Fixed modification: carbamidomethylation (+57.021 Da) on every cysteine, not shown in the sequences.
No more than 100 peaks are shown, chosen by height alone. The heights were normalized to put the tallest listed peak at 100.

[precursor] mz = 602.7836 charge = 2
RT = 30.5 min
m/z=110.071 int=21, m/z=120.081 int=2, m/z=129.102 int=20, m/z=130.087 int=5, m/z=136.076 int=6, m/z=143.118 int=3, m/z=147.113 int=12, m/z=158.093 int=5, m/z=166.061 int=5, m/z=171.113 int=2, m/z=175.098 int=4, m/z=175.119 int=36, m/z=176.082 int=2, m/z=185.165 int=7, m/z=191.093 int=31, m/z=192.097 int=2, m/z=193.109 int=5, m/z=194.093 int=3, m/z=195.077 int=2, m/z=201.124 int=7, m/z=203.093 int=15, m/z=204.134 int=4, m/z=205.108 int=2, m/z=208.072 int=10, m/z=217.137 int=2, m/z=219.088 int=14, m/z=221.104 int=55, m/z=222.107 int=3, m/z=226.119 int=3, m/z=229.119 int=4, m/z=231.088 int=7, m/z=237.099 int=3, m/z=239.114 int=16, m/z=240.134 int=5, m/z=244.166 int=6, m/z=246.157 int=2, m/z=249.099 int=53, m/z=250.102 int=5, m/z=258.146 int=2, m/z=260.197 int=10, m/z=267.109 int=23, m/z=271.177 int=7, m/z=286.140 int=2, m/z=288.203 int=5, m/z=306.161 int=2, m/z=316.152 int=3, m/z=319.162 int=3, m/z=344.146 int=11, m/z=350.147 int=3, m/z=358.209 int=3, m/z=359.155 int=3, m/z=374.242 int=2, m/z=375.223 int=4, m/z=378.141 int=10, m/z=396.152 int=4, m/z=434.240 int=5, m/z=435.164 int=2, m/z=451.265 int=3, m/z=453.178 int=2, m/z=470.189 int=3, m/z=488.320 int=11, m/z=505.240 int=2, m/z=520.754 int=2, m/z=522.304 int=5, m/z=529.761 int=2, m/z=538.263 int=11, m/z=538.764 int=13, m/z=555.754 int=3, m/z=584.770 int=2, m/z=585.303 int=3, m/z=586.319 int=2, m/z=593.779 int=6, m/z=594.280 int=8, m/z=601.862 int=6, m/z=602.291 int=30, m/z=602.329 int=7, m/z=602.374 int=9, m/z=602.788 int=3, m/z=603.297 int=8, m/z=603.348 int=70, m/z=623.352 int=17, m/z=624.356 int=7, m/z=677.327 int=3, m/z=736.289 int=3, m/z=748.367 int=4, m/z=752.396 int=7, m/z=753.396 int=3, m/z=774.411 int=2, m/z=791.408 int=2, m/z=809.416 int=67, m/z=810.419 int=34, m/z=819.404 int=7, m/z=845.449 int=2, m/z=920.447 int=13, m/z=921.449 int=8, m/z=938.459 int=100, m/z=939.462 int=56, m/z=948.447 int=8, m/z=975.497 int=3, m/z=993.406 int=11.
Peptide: [Acetyl]-SHEGETAYIR 0.99
Mods: acetylation on the N-terminus; Mass error: +0.5 ppm; Cleavages seen: 9 of 9; Protein match: Serine/arginine-rich splicing factor 1 (SRSF1, Q07955); Order not shown by the fragments: none
Ions assigned:
H immonium	110.071
Y immonium	136.076
y_1-NH3	158.093
y_1	175.119
a_2	239.114
b_2-H2O	249.099
b_2-H2O M+1	250.102
b_2	267.109
y_2-NH3	271.177
y_2	288.203
internal-GETA	359.155
b_3-H2O	378.141
b_3	396.152
y_3-NH3	434.240
b_4-H2O	435.164
y_3	451.265
b_4	453.178
y_4	522.304
y_9 2+	538.263
y_9 2+ M+1	538.764
precursor-H2O 2+	593.779
precursor-H2O 2+ M+1	594.280
precursor 2+	602.788
y_5	623.352
y_5 M+1	624.356
b_7-H2O	736.289
y_6	752.396
y_6 M+1	753.396
y_7-H2O	791.408
y_7	809.416
y_7 M+1	810.419
y_8-H2O	920.447
y_8-H2O M+1	921.449
y_8	938.459
y_8 M+1	939.462

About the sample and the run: Organism: Homo sapiens. The sample: clinical group: histologically normal; time: adult; material: retina; extract: SDS-PAGE gel protein fractionation; method: gel fractionation, LTQ Orbitrap Elite; fraction: 17. Digestion: trypsin. How were the ions fragmented? By HCD.